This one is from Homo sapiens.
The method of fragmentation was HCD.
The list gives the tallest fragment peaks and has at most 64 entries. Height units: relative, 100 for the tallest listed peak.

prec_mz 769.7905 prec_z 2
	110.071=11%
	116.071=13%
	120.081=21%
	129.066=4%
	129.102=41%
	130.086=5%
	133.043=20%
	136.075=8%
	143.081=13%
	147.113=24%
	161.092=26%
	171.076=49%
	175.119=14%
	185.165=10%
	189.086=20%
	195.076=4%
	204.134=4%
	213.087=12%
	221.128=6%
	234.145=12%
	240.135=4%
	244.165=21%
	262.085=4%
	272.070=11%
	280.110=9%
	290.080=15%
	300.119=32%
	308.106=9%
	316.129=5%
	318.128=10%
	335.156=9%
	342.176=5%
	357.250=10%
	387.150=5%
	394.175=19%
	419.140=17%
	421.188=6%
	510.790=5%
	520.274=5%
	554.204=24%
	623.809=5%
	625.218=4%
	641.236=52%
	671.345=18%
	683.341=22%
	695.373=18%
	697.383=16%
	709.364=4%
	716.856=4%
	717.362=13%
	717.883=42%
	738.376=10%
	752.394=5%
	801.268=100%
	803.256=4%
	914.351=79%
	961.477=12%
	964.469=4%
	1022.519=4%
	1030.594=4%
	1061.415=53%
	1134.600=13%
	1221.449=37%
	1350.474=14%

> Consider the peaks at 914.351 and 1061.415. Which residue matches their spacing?
The peaks are 147.064 apart, matching phenylalanine (F) with residue mass 147.068.

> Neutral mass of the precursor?
Using (m/z − 1.00728) × 2, the mass is 1537.566 Da.

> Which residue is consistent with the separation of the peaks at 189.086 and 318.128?
Observed 129.042, residue mass 129.043, matched to glutamate (E).

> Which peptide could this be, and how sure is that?
STEC[Carbamidomethyl]FLC[Carbamidomethyl]SC[Carbamidomethyl]C[Carbamidomethyl]SK [0.99]

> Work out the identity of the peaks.
120.08	imm. F
129.10	y_1-H2O+
130.09	y_1-NH3+
133.04	imm. C(cam)
147.11	y_1+
161.09	a_2+
171.08	b_2-H2O+
189.09	b_2+
234.15	y_2+
262.09	internal EC[Carbamidomethyl]-CO
272.07	internal EC[Carbamidomethyl]-H2O
280.11	internal C[Carbamidomethyl]F-CO
290.08	internal EC[Carbamidomethyl]
300.12	b_3-H2O+
308.11	internal C[Carbamidomethyl]F
318.13	b_3+
394.18	y_3+
421.19	internal C[Carbamidomethyl]FL
554.20	y_4+
641.24	y_5+
801.27	y_6+
914.35	y_7+
1061.42	y_8+
1221.45	y_9+

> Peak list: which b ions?
b2 and b3.

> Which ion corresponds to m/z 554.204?
It is y_4+ at m/z 554.204: the last 4 residues (CCSK), charge 1+.